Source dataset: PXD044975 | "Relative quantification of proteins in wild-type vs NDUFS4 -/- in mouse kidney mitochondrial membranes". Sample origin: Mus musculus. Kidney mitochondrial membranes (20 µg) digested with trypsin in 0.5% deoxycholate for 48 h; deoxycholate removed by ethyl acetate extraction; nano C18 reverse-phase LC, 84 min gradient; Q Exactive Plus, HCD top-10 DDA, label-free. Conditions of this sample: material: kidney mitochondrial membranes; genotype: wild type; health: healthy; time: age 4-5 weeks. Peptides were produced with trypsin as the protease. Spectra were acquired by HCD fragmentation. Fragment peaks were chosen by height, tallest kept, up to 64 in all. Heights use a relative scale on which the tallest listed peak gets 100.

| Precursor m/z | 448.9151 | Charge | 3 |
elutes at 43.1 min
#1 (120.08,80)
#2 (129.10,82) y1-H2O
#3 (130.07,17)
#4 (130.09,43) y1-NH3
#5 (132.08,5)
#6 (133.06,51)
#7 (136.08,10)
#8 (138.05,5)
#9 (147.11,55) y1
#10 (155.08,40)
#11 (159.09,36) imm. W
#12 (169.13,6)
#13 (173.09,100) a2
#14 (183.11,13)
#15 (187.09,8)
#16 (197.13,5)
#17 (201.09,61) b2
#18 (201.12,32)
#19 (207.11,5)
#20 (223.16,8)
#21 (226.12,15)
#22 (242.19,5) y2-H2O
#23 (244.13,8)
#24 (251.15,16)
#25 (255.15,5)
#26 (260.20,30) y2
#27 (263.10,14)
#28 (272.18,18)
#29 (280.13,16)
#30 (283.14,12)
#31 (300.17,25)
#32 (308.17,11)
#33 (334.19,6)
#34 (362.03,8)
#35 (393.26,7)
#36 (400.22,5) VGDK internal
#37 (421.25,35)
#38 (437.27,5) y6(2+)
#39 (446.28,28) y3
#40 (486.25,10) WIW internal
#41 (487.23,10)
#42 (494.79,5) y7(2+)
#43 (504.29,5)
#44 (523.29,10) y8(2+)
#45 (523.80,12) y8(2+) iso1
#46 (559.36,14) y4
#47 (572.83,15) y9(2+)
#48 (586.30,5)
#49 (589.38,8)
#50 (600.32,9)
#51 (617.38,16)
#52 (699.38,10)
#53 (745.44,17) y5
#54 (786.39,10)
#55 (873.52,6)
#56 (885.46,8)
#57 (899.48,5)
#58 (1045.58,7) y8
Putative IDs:
* AEVGDKWIWLK (99%)
Modifications: none; Molecular formula: C65H97N15O16; Calculated mass: 1343.7238 Da; Intensity explained: 49%; Protein: NADH dehydrogenase [ubiquinone] 1 alpha subcomplex subunit 10, mitochondrial (Ndufa10, Q99LC3); Protein's organism: Mus musculus; Neutral mass: 1343.723 Da; Termini: one end was not made by the enzyme; Stretches of unproven order: A1-E2